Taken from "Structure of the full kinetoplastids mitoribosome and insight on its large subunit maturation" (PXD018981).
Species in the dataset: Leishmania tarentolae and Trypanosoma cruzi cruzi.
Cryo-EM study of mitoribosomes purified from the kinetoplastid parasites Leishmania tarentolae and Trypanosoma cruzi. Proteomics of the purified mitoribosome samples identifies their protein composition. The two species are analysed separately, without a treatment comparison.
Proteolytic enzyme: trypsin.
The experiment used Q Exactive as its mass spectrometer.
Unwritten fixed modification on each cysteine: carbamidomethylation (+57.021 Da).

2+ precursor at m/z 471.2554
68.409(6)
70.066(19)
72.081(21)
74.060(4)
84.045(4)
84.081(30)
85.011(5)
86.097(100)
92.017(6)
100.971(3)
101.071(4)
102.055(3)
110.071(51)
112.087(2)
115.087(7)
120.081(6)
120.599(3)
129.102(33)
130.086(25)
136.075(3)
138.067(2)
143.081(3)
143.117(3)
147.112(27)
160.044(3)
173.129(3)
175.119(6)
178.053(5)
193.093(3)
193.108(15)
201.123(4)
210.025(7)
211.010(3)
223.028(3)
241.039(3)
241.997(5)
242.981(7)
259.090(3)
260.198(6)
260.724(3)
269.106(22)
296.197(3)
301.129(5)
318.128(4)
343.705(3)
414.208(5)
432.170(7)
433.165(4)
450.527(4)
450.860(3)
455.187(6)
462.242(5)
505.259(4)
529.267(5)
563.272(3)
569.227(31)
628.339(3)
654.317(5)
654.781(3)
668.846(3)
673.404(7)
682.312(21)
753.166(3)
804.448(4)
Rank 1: HMWNLIK (confidence 99%)
Cleavages seen: 6 of 6
Peak assignments:
84.081 → imm K-17
86.097 → imm L/I
110.071 → imm H
129.102 → y1-18
130.086 → y1-17
147.112 → y1
260.198 → y2
269.106 → b2
301.129 → internal WN
318.128 → internal MW
432.170 → internal MWN
455.187 → b3
462.242 → precursor-18^2+
569.227 → b4
654.317 → a5
673.404 → y5
682.312 → b5
804.448 → y6